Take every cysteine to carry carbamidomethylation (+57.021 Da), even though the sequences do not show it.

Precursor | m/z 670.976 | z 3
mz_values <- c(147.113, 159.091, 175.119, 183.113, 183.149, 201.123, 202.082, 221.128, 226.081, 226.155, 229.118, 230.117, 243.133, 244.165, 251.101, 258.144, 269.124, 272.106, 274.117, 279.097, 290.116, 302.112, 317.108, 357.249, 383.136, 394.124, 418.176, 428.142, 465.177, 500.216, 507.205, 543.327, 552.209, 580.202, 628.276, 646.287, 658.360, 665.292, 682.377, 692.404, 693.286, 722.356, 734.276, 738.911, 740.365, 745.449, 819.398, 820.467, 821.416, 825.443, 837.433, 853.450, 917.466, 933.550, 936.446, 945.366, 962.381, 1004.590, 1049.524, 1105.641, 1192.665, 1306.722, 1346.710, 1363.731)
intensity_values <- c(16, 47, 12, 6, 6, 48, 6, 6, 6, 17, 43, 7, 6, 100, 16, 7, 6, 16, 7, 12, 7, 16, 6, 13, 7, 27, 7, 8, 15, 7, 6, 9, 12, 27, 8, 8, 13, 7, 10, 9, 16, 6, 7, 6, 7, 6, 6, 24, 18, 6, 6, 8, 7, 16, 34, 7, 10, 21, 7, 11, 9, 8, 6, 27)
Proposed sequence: VEMGTQNSDIDYDWIPK [almost certain]
PTMs: none
Monoisotopic mass: 2009.9041 Da
Share of listed intensity explained: 65%
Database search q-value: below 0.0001
Protein: Translocon-associated protein subunit alpha (MEDL_60177, A0A8S3V1R7)
Location: 230-246
Protein's organism: Mytilus edulis
Order taken from the database: V1-E2, M3-Q6, N7-D9
Ions assigned: y1 (147.113); immonium W (159.091); a2 (201.123); int(NS) (202.082); y2-H2O (226.155); b2 (229.118); y2 (244.165); int(DY-CO) (251.101); int(MGT-H2O) (272.106); int(DW-CO) (274.117); int(DY) (279.097); int(MGT) (290.116); int(DW) (302.112); int(NSD) (317.108); y3 (357.249); int(DYD) (394.124); int(MGTQ) (418.176); int(YDW) (465.177); b5-H2O (500.216); int(DIDY) (507.205); y4 (543.327); int(DYDW) (580.202); b6-H2O (628.276); b6 (646.287); y5 (658.360); prec-NH3^3+ (665.292); y6 (821.416); y7 (936.446); b9-NH3 (945.366); b9 (962.381); y8 (1049.524)

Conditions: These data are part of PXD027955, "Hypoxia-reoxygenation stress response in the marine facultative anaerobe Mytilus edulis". The material is from Mytilus edulis. Sample details: material: digestive gland mitochondria; extract: phosphoprotein enrichment; treatment: hypoxia-reoxygenation (10 min anoxia, 15 min reoxygenation). Digested with trypsin. Mass spectrometer used: Q Exactive.